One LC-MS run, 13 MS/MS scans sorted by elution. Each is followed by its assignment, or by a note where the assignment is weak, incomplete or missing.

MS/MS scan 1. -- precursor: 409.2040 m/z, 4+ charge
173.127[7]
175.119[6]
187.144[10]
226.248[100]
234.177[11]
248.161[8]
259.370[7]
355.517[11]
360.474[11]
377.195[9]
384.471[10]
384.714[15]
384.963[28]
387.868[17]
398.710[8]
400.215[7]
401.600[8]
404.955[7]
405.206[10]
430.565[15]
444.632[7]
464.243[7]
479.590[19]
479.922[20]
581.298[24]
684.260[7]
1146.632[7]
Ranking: no confident match
Observed mass: 1632.787 Da

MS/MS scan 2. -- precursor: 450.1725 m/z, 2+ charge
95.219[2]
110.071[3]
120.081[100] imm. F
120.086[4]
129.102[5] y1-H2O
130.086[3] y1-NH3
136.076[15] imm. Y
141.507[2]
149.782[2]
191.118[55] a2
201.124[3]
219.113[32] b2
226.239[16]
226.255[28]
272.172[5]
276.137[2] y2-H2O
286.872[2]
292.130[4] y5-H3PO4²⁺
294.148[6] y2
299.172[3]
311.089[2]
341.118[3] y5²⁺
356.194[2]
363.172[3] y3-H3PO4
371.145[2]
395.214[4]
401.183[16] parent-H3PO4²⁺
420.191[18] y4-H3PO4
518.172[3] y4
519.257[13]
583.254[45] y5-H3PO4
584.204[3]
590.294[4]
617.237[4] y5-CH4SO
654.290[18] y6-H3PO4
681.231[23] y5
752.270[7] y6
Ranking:
1. FAYGS[Phospho]M[Oxidation]K	fairly high
Chemical formula: C37H55N8O14PS; Observed mass: 898.330 Da; Residues the ladder does not order: G4-S5, M6-K7

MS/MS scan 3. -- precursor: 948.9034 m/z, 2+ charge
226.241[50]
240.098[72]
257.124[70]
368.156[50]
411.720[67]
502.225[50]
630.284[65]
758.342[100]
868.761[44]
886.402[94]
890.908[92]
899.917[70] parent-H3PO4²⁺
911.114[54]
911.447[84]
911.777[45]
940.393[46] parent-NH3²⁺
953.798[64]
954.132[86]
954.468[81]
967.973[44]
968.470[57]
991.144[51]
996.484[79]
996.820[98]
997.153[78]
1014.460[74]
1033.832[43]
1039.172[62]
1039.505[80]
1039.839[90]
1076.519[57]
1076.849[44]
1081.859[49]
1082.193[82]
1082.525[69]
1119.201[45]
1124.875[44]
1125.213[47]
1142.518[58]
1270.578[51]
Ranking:
1. S[Phospho]NIHDESNSSSPTSNLK	very low
Observed mass: 1895.792 Da

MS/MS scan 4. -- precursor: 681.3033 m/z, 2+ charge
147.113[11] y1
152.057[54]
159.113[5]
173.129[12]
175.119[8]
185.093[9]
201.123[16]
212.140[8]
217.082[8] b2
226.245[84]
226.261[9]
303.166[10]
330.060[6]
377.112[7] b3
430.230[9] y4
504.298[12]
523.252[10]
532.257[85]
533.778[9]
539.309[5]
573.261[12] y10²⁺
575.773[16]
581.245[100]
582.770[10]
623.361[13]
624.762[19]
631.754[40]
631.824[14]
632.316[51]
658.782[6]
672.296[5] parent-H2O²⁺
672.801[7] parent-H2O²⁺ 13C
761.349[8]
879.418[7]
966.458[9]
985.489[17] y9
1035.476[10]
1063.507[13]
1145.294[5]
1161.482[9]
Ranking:
1. SEC[Carbamidomethyl]PSELEPADK	very low
Observed mass: 1360.592 Da

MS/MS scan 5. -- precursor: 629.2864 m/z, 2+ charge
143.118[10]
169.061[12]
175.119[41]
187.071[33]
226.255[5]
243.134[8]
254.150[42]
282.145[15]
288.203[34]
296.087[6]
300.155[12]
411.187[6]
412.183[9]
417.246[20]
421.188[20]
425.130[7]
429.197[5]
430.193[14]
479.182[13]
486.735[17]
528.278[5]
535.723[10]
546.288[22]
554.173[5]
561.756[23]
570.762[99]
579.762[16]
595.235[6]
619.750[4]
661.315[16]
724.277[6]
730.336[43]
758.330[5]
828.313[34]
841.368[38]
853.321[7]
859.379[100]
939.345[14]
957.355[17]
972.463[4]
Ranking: unassigned
Observed mass: 1256.558 Da

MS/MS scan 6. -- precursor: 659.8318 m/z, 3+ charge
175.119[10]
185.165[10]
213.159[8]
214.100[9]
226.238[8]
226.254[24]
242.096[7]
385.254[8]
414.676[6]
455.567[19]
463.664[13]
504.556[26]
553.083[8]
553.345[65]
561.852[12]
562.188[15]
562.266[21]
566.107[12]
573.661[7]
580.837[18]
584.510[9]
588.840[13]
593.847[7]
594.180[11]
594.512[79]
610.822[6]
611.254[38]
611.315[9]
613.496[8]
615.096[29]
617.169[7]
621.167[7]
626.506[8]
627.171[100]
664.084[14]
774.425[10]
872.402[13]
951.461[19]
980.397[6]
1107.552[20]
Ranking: unassigned
Observed mass: 1976.474 Da

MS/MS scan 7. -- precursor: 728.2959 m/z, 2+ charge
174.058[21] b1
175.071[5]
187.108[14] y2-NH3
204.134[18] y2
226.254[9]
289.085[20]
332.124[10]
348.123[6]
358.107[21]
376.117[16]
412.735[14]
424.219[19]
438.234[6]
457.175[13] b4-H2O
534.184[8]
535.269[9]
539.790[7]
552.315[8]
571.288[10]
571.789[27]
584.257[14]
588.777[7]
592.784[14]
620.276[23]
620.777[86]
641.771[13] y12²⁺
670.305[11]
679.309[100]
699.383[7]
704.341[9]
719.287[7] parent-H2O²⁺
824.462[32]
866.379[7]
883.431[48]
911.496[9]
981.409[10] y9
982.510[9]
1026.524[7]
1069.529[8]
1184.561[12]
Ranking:
1. [Acetyl]-MATESSESEEEGK	very low
Observed mass: 1454.577 Da

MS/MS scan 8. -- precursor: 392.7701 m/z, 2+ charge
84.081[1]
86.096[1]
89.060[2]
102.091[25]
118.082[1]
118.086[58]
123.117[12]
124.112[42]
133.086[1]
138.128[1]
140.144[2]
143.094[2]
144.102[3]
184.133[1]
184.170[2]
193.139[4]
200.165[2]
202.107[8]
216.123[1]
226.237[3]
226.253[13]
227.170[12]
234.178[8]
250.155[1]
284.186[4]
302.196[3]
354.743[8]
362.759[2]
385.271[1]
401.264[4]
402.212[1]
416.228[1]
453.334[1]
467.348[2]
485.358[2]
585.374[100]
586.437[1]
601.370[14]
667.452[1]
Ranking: not identified
Observed mass: 783.526 Da

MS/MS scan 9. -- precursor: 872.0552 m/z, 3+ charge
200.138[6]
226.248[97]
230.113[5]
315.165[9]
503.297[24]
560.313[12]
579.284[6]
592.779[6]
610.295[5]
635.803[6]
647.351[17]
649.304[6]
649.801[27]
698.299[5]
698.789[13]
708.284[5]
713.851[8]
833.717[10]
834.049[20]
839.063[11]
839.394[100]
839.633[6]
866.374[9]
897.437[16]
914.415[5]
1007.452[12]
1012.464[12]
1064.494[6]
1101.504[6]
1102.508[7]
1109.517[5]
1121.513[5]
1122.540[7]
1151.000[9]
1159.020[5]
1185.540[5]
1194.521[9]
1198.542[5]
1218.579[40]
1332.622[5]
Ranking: no reliable match
Observed mass: 2613.144 Da

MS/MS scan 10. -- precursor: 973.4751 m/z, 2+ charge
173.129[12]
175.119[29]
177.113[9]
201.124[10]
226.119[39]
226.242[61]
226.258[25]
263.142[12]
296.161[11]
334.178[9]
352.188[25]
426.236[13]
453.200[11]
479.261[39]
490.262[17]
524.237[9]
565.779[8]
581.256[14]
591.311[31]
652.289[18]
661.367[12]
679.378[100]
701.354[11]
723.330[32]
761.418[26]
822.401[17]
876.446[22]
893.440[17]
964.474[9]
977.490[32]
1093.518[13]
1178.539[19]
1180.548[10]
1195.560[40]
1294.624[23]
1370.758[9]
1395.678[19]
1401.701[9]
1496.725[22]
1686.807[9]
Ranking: unknown
Observed mass: 1944.936 Da

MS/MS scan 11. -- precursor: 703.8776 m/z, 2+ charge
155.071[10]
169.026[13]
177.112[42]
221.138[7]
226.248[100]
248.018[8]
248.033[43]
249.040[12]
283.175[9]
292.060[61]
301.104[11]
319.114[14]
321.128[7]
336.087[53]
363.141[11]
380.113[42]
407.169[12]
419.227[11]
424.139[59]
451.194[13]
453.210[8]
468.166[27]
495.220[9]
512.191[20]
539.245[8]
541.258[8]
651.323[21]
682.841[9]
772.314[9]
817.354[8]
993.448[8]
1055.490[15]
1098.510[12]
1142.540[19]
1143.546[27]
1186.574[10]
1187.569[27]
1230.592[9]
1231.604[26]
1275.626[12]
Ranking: no confident match
Observed mass: 1405.741 Da

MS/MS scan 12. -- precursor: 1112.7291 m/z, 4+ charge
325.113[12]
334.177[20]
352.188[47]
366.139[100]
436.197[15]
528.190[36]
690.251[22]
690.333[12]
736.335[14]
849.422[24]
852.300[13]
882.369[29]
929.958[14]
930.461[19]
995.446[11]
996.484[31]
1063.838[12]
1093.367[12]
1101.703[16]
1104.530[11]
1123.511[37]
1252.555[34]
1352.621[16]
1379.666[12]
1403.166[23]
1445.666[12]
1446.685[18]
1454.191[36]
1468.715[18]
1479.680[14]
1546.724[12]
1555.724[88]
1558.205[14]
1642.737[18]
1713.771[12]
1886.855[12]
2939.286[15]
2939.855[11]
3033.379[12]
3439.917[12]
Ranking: unassigned
Observed mass: 4446.887 Da

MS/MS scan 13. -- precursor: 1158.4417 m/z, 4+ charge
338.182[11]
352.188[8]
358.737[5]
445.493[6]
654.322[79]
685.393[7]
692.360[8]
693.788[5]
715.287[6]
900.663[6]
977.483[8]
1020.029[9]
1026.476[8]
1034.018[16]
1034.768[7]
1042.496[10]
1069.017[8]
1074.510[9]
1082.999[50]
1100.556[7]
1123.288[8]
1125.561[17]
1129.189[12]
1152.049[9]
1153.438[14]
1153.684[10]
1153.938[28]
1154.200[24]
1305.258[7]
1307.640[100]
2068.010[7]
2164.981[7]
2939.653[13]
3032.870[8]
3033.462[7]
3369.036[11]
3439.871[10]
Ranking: no peptide assigned
Observed mass: 4629.738 Da

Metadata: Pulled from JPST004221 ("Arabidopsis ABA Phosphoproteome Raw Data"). Species: Arabidopsis thaliana. The sample: strain: Col-0; genotype: wild type; material: root; treatment: abscisic acid (ABA); dose: 50 µM; time: 0 min; extract: phosphopeptide enrichment (HAMMOC). Protease for the digest: trypsin. How were the spectra acquired? On Q Exactive, using HCD.